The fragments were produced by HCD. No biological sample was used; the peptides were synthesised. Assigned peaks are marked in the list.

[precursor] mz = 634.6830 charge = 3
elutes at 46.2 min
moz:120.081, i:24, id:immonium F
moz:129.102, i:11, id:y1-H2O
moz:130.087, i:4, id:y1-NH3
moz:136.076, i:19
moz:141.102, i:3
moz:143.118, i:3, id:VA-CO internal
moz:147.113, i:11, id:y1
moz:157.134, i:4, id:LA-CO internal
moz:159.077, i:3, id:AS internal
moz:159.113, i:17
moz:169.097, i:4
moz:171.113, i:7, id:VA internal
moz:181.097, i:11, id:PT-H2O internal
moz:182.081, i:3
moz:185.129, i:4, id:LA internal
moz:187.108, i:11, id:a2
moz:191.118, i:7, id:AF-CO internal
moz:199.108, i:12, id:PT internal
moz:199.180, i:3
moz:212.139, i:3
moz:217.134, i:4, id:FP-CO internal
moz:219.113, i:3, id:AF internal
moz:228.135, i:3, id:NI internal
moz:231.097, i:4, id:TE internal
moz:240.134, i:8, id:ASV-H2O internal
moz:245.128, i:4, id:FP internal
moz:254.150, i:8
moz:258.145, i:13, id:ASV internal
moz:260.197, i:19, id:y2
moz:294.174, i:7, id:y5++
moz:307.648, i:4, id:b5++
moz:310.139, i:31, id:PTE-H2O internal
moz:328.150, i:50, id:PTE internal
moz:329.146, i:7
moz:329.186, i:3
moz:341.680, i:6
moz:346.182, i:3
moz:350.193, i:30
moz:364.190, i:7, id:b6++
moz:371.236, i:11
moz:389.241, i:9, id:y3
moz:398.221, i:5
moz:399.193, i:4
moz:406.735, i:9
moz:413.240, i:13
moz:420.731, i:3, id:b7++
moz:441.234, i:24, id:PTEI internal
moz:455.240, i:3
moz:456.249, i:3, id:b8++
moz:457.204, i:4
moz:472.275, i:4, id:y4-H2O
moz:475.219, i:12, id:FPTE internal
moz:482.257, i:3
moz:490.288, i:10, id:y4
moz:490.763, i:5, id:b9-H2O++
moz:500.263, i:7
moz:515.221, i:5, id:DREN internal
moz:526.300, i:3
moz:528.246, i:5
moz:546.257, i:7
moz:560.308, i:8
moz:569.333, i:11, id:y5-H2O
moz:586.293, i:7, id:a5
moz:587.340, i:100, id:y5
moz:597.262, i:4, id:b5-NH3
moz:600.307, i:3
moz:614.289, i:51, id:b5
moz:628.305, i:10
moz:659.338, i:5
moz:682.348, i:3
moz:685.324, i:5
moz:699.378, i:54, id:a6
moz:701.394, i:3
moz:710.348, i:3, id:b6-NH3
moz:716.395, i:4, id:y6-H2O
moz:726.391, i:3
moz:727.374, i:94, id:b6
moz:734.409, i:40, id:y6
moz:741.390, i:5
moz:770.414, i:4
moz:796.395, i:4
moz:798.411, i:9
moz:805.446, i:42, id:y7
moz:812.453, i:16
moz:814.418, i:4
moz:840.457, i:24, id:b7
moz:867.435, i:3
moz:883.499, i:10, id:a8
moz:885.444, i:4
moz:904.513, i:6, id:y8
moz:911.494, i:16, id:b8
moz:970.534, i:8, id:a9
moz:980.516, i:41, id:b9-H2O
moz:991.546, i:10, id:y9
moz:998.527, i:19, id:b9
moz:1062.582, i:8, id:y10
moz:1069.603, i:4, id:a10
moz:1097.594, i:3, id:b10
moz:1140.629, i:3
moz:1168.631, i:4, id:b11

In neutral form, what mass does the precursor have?
Applying (m/z − 1.00728) × 3 yields 1901.027 Da.

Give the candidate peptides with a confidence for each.
VDRENILASVAFPTEIK
Assignment confidence: 0.99

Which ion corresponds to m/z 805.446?
That peak, m/z 805.446, is y7: the last 7 residues (AFPTEIK), charge 1+.